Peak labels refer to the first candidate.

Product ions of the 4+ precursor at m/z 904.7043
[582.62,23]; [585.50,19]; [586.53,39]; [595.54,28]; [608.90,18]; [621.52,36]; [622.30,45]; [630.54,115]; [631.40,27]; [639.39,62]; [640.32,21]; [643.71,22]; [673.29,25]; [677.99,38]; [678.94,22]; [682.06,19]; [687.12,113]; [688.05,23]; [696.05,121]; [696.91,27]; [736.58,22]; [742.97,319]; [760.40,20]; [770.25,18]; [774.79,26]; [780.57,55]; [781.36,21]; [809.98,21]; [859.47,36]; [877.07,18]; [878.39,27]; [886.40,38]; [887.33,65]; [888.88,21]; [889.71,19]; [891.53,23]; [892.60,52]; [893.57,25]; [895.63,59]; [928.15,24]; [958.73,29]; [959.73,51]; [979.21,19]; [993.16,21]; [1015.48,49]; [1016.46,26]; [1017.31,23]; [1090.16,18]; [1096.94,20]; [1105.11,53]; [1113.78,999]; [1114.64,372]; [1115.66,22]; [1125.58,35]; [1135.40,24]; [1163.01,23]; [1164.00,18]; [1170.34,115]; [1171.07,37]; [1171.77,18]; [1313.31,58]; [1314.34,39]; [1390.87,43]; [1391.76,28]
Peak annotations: y17^2 (1015.48) | y19^2 (1113.78) | y19^3 (742.97) | y20^2 (1170.34) | y23^2 (1313.31) | b8 (878.39) | b13 (1390.87) | b13^2 (696.05) | b6-18 (622.30) | b7-17 (760.40) | b12-18^2 (630.54) | b13-18^2 (687.12) | b13 M+1 (1391.76)
Peptide matches: {"QNNAIVHTINTALPVINNNTWTLDHDNAWTSK": "90%"}
Modifications: none | Elemental formula: C158H243N47O51 | Monoisotopic mass: 3614.7866 Da | Error: +0.4 ppm | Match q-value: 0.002 | Measured neutral mass: 3614.788 Da | Residues the ladder does not order: Q1-T8, N10-A12, P14-V15, I16-K32

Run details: The study's record names Bathymodiolus thermophilus and Bathymodiolus azoricus. The sample: material: gill tissue. Proteins were cut into peptides with trypsin. The fragment scans are low resolution (about ±0.5 m/z).